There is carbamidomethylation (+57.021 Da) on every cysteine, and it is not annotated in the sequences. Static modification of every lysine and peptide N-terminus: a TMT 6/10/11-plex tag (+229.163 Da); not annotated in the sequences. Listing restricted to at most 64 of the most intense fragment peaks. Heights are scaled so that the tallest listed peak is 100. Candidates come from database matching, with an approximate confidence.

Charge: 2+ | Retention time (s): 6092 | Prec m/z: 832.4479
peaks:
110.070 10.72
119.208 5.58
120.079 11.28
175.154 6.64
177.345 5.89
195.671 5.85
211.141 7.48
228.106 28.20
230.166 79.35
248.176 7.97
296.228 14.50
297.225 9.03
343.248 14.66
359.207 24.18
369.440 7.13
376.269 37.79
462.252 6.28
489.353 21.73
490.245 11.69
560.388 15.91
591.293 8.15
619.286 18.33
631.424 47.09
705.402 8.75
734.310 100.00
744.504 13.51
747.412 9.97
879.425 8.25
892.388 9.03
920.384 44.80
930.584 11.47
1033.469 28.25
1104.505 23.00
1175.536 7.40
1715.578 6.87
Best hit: EMEDWIAALK
Estimated confidence: 99%
Other possibilities: nothing close
Chemical formula: C70[13C]8H124N14[15N]2O21S
Error: -14.7 ppm
Share of listed intensity explained: 75%
Backbone bonds with an ion: 9 of 9
From protein: Diacylglycerol kinase delta (Dgkd, E9PUQ8)
Protein's organism: Mus musculus
Marked peaks: tag ion (230.166), b1 (359.207), y1 (376.269), a2 (462.252), y2 (489.353), b2 (490.245), y3 (560.388), a3 (591.293), b3 (619.286), y4 (631.424), b4 (734.310), y5 (744.504), a5 (892.388), b5 (920.384), y6 (930.584), b6 (1033.469), b7 (1104.505), b8 (1175.536)

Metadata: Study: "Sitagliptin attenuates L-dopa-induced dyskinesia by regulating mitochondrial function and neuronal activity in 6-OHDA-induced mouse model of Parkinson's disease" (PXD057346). The sample material stems from Mus musculus. Sample conditions: run type: fraction series; material: striatum; mixed conditions: vehicle + L-dopa and sitagliptin + L-dopa; fraction: fraction 03. The proteins had been digested by trypsin. Instrument = Orbitrap Exploris 240; fragmentation = HCD.